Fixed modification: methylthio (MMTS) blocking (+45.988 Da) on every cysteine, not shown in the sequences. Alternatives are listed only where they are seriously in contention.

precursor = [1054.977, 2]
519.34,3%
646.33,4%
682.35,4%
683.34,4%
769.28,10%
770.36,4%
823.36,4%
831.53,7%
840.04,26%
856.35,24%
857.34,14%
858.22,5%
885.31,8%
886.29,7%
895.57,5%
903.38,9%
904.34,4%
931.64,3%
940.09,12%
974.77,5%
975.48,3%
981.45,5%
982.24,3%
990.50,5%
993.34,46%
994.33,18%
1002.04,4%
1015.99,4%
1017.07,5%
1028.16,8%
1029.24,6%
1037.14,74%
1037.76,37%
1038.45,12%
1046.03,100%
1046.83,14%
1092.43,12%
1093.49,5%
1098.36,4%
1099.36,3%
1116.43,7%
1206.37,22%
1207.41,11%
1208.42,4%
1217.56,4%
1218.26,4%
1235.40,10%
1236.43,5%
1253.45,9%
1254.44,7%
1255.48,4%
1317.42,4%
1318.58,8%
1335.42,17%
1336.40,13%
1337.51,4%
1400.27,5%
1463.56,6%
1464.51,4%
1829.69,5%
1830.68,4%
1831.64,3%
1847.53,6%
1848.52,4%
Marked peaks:
682.35	y5
769.28	y6 +S
856.35	y7 +S
993.34	y8 +H
1092.43	y9 +V
1206.37	y10 +N
1335.42	y11 +E
1463.56	y12 +K
840.04	y14 2+ +SQ
940.09	y16 2+ +AE
990.50	y17 2+ +T
646.33	b6
903.38	b8 +KE
1116.43	b10 +NV
1253.45	b11 +H
1317.42	y11-H2O
1318.58	y11-NH3
885.31	b8-H2O
1098.36	b10-H2O
1235.40	b11-H2O
1829.69	b16-H2O
1046.03	parent-H2O 2+
770.36	y6 M+1
857.34	y7 M+1
994.33	y8 M+1
1093.49	y9 M+1
1207.41	y10 M+1
1254.44	b11 M+1
1336.40	y11 M+1
1464.51	y12 M+1
Matches:
1. ETAESQKENVHSSYQESR [almost certain, 99%]
Modified residues: none; Calculated monoisotopic mass: 2107.9407 Da; Cleavages seen: 11 of 17; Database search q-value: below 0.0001; Residues the ladder does not order: A3-E4, S5-Q6, Y14-R18

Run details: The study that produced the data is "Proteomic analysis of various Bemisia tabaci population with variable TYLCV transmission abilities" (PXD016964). The sample comes from Bemisia tabaci. Conditions of this sample: material: whole adult insects; medium: cotton seedlings. Enzyme: trypsin. The instrument in this experiment was LTQ Orbitrap Velos. Fragment m/z values are accurate only to about 0.5.